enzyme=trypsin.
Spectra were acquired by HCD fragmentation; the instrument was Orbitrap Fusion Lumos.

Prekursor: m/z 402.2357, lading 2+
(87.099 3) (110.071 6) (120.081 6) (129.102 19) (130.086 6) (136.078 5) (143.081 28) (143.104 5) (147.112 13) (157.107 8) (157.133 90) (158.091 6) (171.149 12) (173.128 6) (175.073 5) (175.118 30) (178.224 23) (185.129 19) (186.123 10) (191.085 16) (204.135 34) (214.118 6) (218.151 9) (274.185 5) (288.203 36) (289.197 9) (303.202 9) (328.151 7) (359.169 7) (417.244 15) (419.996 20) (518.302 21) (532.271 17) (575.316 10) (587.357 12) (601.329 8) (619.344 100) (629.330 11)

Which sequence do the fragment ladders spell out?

The 2+ precursor ion, m/z 402.2357, has neutral mass 802.457 Da.

In the y series, reading runs from the C-terminus and begins at water plus a proton (19.018):
y1 175.118: +156.100 = R
y2 288.203: +113.085 = L/I
y3 417.244: +129.041 = E
y4 518.302: +101.058 = T
y5 619.344: +101.042 = T
What remains between the final y ion and the whole peptide (MH+)? 184.12 = possibly A + L/I

Together the steps give <gap 184.12>TTELR, with each open stretch written as its mass. I and L are not distinguished.

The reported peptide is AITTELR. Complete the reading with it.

The gap of 184.12 is AI, calculated 184.121.
Peptide mass: 802.455 Da (calculated).

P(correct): 0.98
Assigned peaks:
y(1) 175.118
y(2) 288.203
y(3) 417.244
y(4) 518.302
y(5) 619.344
b(2) 185.129
y(1)-H2O 157.107
y(1)-NH3 158.091
y(5)-H2O 601.329
a(2) 157.133